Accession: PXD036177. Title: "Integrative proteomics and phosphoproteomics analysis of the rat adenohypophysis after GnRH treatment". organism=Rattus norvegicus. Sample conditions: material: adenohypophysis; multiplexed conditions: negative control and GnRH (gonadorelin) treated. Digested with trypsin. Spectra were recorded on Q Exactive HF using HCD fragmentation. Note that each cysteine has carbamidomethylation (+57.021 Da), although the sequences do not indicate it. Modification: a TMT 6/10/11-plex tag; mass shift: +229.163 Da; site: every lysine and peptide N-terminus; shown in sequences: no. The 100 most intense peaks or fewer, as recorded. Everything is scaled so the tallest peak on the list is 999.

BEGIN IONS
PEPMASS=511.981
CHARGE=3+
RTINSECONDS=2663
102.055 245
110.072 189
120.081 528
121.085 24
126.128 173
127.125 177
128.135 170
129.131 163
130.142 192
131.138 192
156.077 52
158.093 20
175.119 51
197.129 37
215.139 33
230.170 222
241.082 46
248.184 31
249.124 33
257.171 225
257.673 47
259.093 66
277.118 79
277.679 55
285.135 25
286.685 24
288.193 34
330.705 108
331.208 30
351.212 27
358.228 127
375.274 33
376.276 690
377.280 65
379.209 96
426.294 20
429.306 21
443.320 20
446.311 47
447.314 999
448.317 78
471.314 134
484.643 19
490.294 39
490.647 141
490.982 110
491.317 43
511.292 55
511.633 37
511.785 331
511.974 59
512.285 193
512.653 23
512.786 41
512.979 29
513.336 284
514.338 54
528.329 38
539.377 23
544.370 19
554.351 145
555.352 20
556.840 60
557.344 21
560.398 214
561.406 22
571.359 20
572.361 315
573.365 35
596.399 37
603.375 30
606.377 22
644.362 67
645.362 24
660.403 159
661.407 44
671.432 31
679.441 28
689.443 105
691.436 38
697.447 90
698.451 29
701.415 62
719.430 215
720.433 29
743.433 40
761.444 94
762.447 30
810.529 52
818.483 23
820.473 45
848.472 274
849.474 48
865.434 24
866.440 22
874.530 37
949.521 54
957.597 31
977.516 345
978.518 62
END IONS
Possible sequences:
1) M[Oxidation]LIGTIFHK | 0.99
Modified residues: oxidation on M1
Calculated mass: 1532.9155 Da
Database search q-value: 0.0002
From protein: Serum paraoxonase/lactonase 3 (Pon3, Q68FP2)
Protein positions: 340-348
Organism: Rattus norvegicus
Observed mass: 1532.921 Da
Residues the ladder does not order: M1-L2
Assignments:
110.072 imm. H
120.081 imm. F
121.085 imm. F M+1
126.128 reporter ion
127.125 reporter ion
128.135 reporter ion
129.131 reporter ion
130.142 reporter ion
131.138 reporter ion
230.170 whole tag
257.171 y2^2
257.673 y2^2 M+1
330.705 y3^2
331.208 y3^2 M+1
376.276 y1
377.280 y1 M+1
426.294 b2-64
490.294 b2
490.647 precursor-64^3
490.982 precursor-64^3 M+1
491.317 precursor-64^3 M+2
539.377 b3-64
596.399 b4-64
603.375 b3
660.403 b4
661.407 b4 M+1
697.447 b5-64
698.451 b5-64 M+1
743.433 b5-18
761.444 b5
762.447 b5 M+1
810.529 b6-64
874.530 b6
957.597 b7-64
Further peaks fit a co-eluting peptide: QLTFEEIAK [z=3] - y2 447.314, b2 471.314, y3 560.398, b3 572.361, y4 689.443, b4 719.430, y5 818.483, b5 848.472, b6 977.516